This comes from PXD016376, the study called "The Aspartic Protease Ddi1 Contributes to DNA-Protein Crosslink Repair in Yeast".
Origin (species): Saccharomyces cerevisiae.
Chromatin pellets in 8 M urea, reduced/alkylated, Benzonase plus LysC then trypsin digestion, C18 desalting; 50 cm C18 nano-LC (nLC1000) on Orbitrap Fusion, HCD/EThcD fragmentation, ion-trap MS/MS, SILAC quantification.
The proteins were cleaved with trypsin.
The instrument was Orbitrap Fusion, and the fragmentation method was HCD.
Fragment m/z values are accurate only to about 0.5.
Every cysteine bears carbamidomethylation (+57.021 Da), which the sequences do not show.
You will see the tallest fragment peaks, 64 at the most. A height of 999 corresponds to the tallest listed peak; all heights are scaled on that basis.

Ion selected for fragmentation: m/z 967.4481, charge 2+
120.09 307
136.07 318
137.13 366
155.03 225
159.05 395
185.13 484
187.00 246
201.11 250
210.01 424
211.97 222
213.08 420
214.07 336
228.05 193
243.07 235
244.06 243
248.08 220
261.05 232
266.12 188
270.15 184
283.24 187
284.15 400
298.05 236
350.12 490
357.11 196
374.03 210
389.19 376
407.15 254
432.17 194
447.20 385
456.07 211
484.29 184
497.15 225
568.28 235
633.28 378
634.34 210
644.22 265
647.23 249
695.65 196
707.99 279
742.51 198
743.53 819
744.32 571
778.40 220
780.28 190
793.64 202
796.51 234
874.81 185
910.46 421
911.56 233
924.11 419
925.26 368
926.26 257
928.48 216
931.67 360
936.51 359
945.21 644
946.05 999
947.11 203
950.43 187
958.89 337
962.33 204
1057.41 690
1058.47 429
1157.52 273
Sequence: VSGSCSSLVFNYWYEK(+8) (99%)
Molecular formula: C82[13C]6H124N18[15N]2O27S
Calculated mass: 1932.8807 Da
Precursor mass error: +0.5 ppm
Share of listed intensity explained: 28%
Species: Saccharomyces cerevisiae
Order taken from the database: V1-S2, S4-L8, N11-Y12
What each peak is: imm. F at 120.09, imm. Y at 136.07, y1-H2O at 137.13, y1 at 155.03, b2 at 187.00, b3 at 244.06, y2-H2O at 266.12, y2 at 284.15, y3 at 447.20, y4 at 633.28, b7-H2O at 647.23, b8 at 778.40, y6 at 910.46, y6 isotope at 911.56, precursor-H2O 2+ at 958.89, y7 at 1057.41, y7 isotope at 1058.47